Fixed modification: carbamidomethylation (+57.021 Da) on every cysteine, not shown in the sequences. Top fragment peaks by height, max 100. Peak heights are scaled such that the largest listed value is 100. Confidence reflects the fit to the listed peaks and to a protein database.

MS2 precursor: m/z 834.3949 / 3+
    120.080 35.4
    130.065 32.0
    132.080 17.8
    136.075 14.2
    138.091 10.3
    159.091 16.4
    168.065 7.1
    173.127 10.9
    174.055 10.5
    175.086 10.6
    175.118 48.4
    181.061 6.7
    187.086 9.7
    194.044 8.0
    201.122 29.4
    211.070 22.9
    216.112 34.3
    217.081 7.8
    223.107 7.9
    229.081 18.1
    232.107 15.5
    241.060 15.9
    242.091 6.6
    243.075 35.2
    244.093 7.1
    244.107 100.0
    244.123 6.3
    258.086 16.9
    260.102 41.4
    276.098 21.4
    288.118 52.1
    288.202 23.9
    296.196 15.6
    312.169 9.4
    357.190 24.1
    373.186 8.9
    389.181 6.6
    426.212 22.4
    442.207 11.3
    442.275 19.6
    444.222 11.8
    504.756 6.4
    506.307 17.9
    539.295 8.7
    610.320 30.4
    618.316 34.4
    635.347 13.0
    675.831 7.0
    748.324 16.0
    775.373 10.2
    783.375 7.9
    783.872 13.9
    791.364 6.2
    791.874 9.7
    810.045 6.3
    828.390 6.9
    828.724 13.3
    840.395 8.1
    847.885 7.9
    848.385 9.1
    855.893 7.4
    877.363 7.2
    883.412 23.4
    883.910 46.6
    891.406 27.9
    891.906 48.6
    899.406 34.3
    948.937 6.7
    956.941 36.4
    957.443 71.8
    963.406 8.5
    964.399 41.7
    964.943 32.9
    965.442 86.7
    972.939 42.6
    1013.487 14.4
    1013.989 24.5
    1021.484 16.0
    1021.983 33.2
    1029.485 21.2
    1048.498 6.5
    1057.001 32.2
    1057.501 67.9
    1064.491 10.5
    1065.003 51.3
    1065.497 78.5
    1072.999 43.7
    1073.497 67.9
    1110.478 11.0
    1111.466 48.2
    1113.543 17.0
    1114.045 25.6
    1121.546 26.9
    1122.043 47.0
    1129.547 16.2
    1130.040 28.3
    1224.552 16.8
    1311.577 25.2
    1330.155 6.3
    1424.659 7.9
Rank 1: GWLSLFSESENAGNRW[Dioxidation]EFLAR
How sure: 45%
Other contenders: none
Neutral mass: 2500.163 Da
Fragment annotation: 175.118 y1 +R, 506.307 y4 +FLA, 635.347 y5 +E, 791.364 y13²⁺, 855.893 y14²⁺ +E, 899.406 y15²⁺ +S, 972.939 y16²⁺ +F, 1029.485 y17²⁺ +L, 1072.999 y18²⁺ +S, 1129.547 y19²⁺ +L, 244.107 b2 +GW, 357.190 b3 +L, 444.222 b4 +S, 618.316 y5-NH3, 1064.491 y18-NH3²⁺, 426.212 b4-H2O, 539.295 b5-H2O, 216.112 a2, 828.390 precursor-H2O³⁺, 828.724 precursor-NH3³⁺, 120.080 Imm-F, 159.091 Imm-W, 1073.497 y18²⁺+i, 1130.040 y19²⁺+i

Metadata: Organism of origin: Nitrososphaera viennensis EN76. enzyme=trypsin. Fragmentation: HCD; instrument: Q Exactive HF.